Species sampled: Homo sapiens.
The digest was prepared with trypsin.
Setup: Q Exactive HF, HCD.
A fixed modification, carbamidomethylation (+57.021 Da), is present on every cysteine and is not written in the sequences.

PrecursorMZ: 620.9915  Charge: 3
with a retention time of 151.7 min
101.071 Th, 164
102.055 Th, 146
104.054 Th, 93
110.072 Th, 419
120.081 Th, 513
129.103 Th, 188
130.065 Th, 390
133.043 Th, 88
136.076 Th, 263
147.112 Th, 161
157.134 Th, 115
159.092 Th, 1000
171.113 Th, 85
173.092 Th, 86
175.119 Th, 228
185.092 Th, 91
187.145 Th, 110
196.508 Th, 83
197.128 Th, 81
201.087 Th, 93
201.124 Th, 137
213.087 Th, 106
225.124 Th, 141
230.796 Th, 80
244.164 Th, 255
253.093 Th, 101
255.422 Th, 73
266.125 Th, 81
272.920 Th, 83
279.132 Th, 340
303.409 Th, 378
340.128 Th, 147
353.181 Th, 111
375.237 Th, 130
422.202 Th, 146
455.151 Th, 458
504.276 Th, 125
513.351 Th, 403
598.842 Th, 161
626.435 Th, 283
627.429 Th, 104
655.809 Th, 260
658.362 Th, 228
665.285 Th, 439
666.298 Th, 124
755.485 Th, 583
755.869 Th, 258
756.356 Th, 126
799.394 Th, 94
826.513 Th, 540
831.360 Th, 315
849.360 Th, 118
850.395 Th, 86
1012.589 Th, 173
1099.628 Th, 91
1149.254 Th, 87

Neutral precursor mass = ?
1859.953 Da, the result of (m/z minus 1.00728) times 3.

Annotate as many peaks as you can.
imm E at 102.055; imm H at 110.072; y1-H2O at 129.103; y1 at 147.112; imm W at 159.092; int. AE-CO at 173.092; int. PS at 185.092; int. AE at 201.087; int. DP at 213.087; y2 at 244.164; int. HD at 253.093; b3 at 340.128; b4 at 455.151; y4 at 513.351; y10²⁺ at 598.842; y5 at 626.435; b6 at 665.285; y6 at 755.485; y7 at 826.513; b8-H2O at 831.360; b8 at 849.360; y8 at 1012.589; y9 at 1099.628

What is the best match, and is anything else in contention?
DSHDPLPSWAELLRPK (99%)

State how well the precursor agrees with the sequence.
Theoretical m/z = 620.9916, thus error = -0.2 ppm.

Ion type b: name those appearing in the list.
b3, b4, b6 and b8.